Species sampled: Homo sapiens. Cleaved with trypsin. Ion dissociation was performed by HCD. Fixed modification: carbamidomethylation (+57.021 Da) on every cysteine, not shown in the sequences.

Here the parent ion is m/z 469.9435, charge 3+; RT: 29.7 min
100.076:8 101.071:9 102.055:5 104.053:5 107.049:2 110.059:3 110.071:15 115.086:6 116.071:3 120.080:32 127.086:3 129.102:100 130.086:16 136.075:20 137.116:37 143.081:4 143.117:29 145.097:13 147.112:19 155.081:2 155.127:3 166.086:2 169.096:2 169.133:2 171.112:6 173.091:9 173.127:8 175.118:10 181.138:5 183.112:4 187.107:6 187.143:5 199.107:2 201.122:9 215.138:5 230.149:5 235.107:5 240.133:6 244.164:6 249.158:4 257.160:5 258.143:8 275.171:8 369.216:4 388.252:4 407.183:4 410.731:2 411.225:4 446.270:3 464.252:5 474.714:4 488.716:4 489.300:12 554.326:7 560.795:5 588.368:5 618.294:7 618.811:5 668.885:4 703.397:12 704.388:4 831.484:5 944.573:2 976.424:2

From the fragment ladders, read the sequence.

The precursor at m/z 469.9435 with charge 3+ has a neutral mass of 1406.809 Da.

Here is the y series, read from the C-terminus and starting from water plus a proton (19.018):
y1 147.112: +128.094 = K
y2 275.171: +128.059 = Q
y3 388.252: +113.081 = L/I
y4 489.300: +101.048 = T
y5 588.368: +99.068 = V
y6 703.397: +115.029 = D
y7 831.484: +128.087 = K
y8 944.573: +113.089 = L/I
Mass difference, last y ion to MH+: 463.24 = an unresolved gap

b-ion series, N-terminus onward, starting at 1.007 (a proton):
b2 173.091: +172.084 = possibly A + T
b4 464.252: +291.161 = possibly K + Y

Partial sequence: <gap 172.084><gap 291.161>LKDVTLQK. Leu and Ile weigh the same, so both are written L.

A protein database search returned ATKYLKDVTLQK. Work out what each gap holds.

172.084 Da is AT, whose residues add up to 172.085.
291.161 Da is KY, whose residues add up to 291.158.
Calculated mass 1406.813 Da; observed 1406.809 Da.

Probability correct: 0.99
Fragment ions:
Q immonium 101.071
y1-H2O 129.102
y1-NH3 130.086
Y immonium 136.075
a2 145.097
y1 147.112
b2-H2O 155.081
b2 173.091
y2-H2O 257.160
y2-NH3 258.143
y2 275.171
y3 388.252
b7++ 410.731
b4 464.252
y4 489.300
y9++ 554.326
y5 588.368
y11++ 668.885
y6 703.397
y7 831.484
y8 944.573